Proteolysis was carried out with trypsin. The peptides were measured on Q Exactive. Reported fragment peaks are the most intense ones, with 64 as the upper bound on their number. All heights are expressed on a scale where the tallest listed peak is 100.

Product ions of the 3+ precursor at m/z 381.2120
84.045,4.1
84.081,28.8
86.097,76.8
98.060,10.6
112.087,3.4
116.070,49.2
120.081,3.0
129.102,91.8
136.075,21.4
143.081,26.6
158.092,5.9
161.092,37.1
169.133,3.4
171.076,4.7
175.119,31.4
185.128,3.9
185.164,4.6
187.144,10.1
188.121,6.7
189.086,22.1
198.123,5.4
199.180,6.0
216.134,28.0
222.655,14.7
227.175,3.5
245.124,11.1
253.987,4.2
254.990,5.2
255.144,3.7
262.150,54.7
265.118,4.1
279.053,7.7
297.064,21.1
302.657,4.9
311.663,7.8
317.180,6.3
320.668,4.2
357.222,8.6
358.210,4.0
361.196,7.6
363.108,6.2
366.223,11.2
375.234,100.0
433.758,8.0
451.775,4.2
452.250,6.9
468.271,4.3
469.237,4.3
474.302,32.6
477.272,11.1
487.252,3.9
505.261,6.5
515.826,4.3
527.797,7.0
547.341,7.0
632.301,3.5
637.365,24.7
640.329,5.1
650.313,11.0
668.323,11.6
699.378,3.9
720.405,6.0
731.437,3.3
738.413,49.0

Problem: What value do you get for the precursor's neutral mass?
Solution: The expression (m/z − 1.00728) × 3 evaluates to 1140.614 Da.

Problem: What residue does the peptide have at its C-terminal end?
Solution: Arginine, R.

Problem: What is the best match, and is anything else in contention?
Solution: {"STSKTYVISR": 0.99}

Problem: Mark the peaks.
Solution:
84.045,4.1 [?]
84.081,28.8 [immonium K-NH3]
86.097,76.8 [immonium L/I]
98.060,10.6 [?]
112.087,3.4 [immonium R-NH3]
116.070,49.2 [?]
120.081,3.0 [?]
129.102,91.8 [?]
136.075,21.4 [immonium Y]
143.081,26.6 [?]
158.092,5.9 [y1-NH3]
161.092,37.1 [a2]
169.133,3.4 [?]
171.076,4.7 [b2-H2O]
175.119,31.4 [y1]
185.128,3.9 [?]
185.164,4.6 [?]
187.144,10.1 [?]
188.121,6.7 [y3(2+)]
189.086,22.1 [b2]
198.123,5.4 [int(SK-H2O)]
199.180,6.0 [?]
216.134,28.0 [int(SK)]
222.655,14.7 [?]
227.175,3.5 [?]
245.124,11.1 [y2-NH3]
253.987,4.2 [?]
254.990,5.2 [?]
255.144,3.7 [?]
262.150,54.7 [y2]
265.118,4.1 [int(TY)]
279.053,7.7 [?]
297.064,21.1 [?]
302.657,4.9 [?]
311.663,7.8 [?]
317.180,6.3 [int(TSK)]
320.668,4.2 [?]
357.222,8.6 [y3-H2O]
358.210,4.0 [y3-NH3]
361.196,7.6 [y6-NH3(2+)]
363.108,6.2 [?]
366.223,11.2 [?]
375.234,100.0 [y3]
433.758,8.0 [y7(2+)]
451.775,4.2 [?]
452.250,6.9 [?]
468.271,4.3 [y8-H2O(2+)]
469.237,4.3 [?]
474.302,32.6 [y4]
477.272,11.1 [y8(2+)]
487.252,3.9 [b5-H2O]
505.261,6.5 [b5]
515.826,4.3 [?]
527.797,7.0 [y9(2+)]
547.341,7.0 [?]
632.301,3.5 [?]
637.365,24.7 [y5]
640.329,5.1 [a6]
650.313,11.0 [b6-H2O]
668.323,11.6 [b6]
699.378,3.9 [?]
720.405,6.0 [y6-H2O]
731.437,3.3 [?]
738.413,49.0 [y6]

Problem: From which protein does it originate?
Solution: E3 ubiquitin-protein ligase RBBP6 (RBBP6, Q7Z6E9, Homo sapiens), residues 82 to 91; number of other genes with the same peptide: 1.

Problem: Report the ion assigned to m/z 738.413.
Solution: It is y6 at m/z 738.413: the last 6 residues (TYVISR), charge 1+.

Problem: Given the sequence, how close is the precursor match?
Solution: Since the calculated m/z is 381.2119, the error works out to +0.2 ppm.